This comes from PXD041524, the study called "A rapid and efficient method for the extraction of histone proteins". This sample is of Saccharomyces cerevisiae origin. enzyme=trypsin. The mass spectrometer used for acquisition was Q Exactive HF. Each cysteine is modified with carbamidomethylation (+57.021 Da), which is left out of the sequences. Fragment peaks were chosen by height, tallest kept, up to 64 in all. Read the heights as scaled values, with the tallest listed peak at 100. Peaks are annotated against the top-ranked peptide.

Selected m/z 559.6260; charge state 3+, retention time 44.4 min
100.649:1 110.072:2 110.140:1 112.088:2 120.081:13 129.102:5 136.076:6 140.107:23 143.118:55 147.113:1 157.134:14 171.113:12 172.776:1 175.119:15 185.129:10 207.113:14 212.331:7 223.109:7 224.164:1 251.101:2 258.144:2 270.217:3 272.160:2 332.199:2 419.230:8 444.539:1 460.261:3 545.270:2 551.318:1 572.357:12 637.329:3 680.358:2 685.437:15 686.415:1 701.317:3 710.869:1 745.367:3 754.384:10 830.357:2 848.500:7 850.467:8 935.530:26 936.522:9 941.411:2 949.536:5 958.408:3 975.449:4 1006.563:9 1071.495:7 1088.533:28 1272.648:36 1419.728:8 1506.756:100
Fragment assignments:
175.12	y(1) +R
460.26	y(3) +RE
975.45	y(7)
1088.53	y(8) +L
1272.65	y(9) +K[Propionyl]
1419.73	y(10) +F
1506.76	y(11) +S
171.11	b(2) +GI
258.14	b(3) +S
701.32	y(5)-NH3
830.36	y(6)-NH3
1071.50	y(8)-NH3
745.37	y(11)-NH3^2+
143.12	a(2)
332.20	int. FK[Propionyl]
419.23	int. SFK[Propionyl]
112.09	immonium R-NH3
120.08	immonium F
Suggested sequence: GISFK[Propionyl]LQEEERER
ID confidence: good
Mods: propionylation on K5
Elemental formula: C72H117N21O25
Theoretical neutral mass: 1675.8529 Da
Mass error: +1.9 ppm
Matched intensity: 58%
Cleavages seen: 7 of 12
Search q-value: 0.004
Precursor neutral mass: 1675.856 Da
Order not shown by the fragments: G1-I2, Q7-E10, R11-E12